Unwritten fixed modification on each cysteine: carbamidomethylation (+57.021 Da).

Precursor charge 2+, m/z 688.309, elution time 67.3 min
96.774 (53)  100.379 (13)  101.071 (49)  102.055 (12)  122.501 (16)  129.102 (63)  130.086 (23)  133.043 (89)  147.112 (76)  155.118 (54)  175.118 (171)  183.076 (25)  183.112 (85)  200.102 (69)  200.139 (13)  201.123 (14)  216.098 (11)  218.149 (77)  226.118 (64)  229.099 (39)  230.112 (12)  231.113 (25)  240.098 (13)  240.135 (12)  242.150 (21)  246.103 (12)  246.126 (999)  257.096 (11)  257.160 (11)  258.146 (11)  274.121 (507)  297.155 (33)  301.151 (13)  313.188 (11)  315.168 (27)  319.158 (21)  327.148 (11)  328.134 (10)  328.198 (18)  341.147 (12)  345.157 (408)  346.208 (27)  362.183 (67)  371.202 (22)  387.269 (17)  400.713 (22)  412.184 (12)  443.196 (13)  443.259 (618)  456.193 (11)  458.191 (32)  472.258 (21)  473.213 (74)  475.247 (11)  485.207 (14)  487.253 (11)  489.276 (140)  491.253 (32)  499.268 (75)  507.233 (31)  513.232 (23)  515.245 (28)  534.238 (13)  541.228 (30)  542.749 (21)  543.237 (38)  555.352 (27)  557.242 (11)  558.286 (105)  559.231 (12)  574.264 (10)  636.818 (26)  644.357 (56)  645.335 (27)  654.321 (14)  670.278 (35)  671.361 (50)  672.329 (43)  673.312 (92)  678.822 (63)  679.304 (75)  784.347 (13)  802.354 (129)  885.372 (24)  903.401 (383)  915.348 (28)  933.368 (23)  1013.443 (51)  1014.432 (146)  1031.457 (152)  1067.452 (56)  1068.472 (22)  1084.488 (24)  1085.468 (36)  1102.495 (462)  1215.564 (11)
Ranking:
#1 CLAQTEDDPQAK 99%
Mods: only the fixed ones; Share of listed intensity explained: 75%; Bonds covered: 10 of 11; Observed mass: 1374.603 Da; Residues the ladder does not order: C1-L2
Annotation: 246.126: a2, 443.259: y4, 274.121: b2, 1102.495: y10, 345.157: b3, 903.401: y8, 1031.457: y9, 1014.432: y9-NH3, 802.354: y7, 558.286: y5, 673.312: y6, 133.043: a1, 218.149: y2, 147.112: y1, 679.304: precursor-H2O++, 473.213: b4, 200.102: AQ internal, 226.118: PQ internal, 129.102: y1-H2O, 1013.443: y9-H2O, 101.071: Q immonium, 543.237: y10-NH3++, 1085.468: y10-NH3, 297.155: PQA internal, 507.233: y9-H2O++, 915.348: b8-H2O, 346.208: y3, 1084.488: y10-H2O, 130.086: y1-NH3, 542.749: y10-H2O++, 328.198: y3-H2O, 201.123: y2-NH3, 784.347: y7-H2O, 443.196: y8-H2O++, 200.139: y2-H2O, 301.151: AQT internal, 230.112: QT internal, 102.055: E immonium, 557.242: b5-NH3, 456.193: b4-NH3, 327.148: b3-H2O, 313.188: LAQ internal, 574.264: b5

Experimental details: Sample conditions: organism: Synechococcus; treatment: cyanophage infection. The digestion used trypsin. Acquisition: HCD on Q Exactive.